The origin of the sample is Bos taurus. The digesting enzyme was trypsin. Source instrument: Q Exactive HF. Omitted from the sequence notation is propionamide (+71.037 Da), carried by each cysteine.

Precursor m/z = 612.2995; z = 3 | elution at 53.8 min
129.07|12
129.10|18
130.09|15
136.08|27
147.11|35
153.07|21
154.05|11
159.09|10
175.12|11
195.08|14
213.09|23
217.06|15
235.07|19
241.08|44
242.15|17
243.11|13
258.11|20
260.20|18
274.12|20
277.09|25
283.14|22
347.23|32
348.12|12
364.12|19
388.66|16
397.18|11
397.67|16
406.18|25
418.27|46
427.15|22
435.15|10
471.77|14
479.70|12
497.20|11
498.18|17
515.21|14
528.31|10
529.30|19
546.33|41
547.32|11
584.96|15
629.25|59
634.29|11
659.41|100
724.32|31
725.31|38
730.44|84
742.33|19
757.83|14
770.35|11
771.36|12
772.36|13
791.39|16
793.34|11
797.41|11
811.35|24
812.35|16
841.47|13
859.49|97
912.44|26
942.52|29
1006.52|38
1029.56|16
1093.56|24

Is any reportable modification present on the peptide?
Yes. Reportable: oxidation on M9.

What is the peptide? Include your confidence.
QEEGANLSM[Oxidation]EALQASLK (99%)

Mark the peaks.
129.07,int. GA
129.10,y1-H2O
130.09,y1-NH3
147.11,y1
217.06,int. SM[Oxidation]-H2O
235.07,int. SM[Oxidation]
241.08,b2-NH3
242.15,int. LQ
243.11,int. GAN
258.11,b2
260.20,y2
277.09,int. M[Oxidation]E
347.23,y3
348.12,int. M[Oxidation]EA
364.12,int. SM[Oxidation]E
418.27,y4
427.15,b4-NH3
435.15,int. SM[Oxidation]EA
497.20,b5-H2O
498.18,b5-NH3
515.21,b5
528.31,y5-H2O
529.30,y5-NH3
546.33,y5
629.25,b6
659.41,y6
724.32,b7-H2O
725.31,b7-NH3
730.44,y7
742.33,b7
811.35,b8-H2O
812.35,b8-NH3
841.47,y8-H2O
859.49,y8
942.52,y9-CH4SO
1006.52,y9
1029.56,y10-CH4SO
1093.56,y10

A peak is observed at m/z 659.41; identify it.
Ion: y6. m/z: 659.41. Corresponds to the last 6 residues (LQASLK), charge 1+.

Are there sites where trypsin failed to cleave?
No missed sites.

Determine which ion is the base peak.
The ion y6 accounts for m/z 659.41: the last 6 residues (LQASLK), charge 1+.

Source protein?
Solute carrier family 22 member 6 (SLC22A6, Q864Z3), residues 298 to 314.